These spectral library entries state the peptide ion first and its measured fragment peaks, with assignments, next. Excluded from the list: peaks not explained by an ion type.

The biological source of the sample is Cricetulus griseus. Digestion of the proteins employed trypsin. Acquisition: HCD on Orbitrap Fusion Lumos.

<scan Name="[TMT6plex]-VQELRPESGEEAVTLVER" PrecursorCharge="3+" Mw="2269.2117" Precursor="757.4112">
<peak_mz>158.092 175.119 199.107 227.102 230.170 243.134 287.134 301.243 304.161 329.238 386.204 403.229 428.265 457.297 516.312 541.315 558.344 586.339 617.364 677.861 699.426 742.383 751.407 769.387 777.900 787.466 827.434 838.497 842.946 868.953 877.958 916.508 925.492 934.506 971.497 1048.559 1102.570 1189.605 1415.698</peak_mz>
<y>0.062 0.730 0.093 0.100 1.000 0.064 0.055 0.191 0.082 0.165 0.077 0.080 0.224 0.139 0.080 0.092 0.151 0.470 0.142 0.161 0.131 0.500 0.105 0.054 0.570 0.249 0.250 0.241 0.499 0.454 0.390 0.161 0.096 0.070 0.175 0.060 0.193 0.342 0.578</y>
<annotation>"y1-NH3" "y1" "internal PE-CO" "internal PE" "intact tag" "internal EL" "y2-NH3" "a1" "y2" "b1" "y3-NH3" "y3" "b5(2+)" "b2" "y4" "b7(2+)" "a3" "b3" "y5" "b10(2+)" "b4" "b11(2+)" "p-H2O(3+)" "b12-NH3(2+)" "b12(2+)" "y7" "b13(2+)" "b5-NH3" "y15(2+)" "b14-H2O(2+)" "b14(2+)" "y8" "b15-H2O(2+)" "b15(2+)" "y17(2+)" "b17(2+)" "y10" "y11" "y13"</annotation>
</scan>
Probability: 99%